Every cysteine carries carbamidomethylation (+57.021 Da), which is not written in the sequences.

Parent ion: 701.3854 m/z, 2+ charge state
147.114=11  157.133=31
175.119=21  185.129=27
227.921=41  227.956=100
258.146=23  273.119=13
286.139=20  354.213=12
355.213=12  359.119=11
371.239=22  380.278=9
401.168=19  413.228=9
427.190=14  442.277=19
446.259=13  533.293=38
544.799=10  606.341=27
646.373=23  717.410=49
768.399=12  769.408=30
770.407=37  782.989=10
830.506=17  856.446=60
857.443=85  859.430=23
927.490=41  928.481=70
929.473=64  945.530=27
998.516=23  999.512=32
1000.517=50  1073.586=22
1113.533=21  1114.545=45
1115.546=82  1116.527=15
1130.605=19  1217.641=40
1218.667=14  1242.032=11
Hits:
  LASGGADLALSGIEK (0.90)
  LASGGADLALGSIEK (0.05)
PTMs: none
Mass error: +3.7 ppm
Intensity explained: 30%
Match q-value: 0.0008
Order not shown by the fragments: L1-A2, G5-A6, G12-E14
Annotation (best match):
928.481  y(9)-NH3+
717.410  y(7)+
1217.641  y(13)+
533.293  y(5)+
157.133  a(2)+
185.129  b(2)+
945.530  y(9)+
258.146  y(2)-H2O+
646.373  y(6)+
1073.586  y(11)+
1130.605  y(12)+
830.506  y(8)+
273.119  internal-ASGG
446.259  y(4)+
147.114  y(1)+

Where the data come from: Organisms in this study: Mus musculus and Heterocephalus glaber. Experimental condition: extract: in-gel tryptic digest. The proteins had been digested by trypsin. Spectra from Orbitrap Exploris 480, fragmentation method HCD.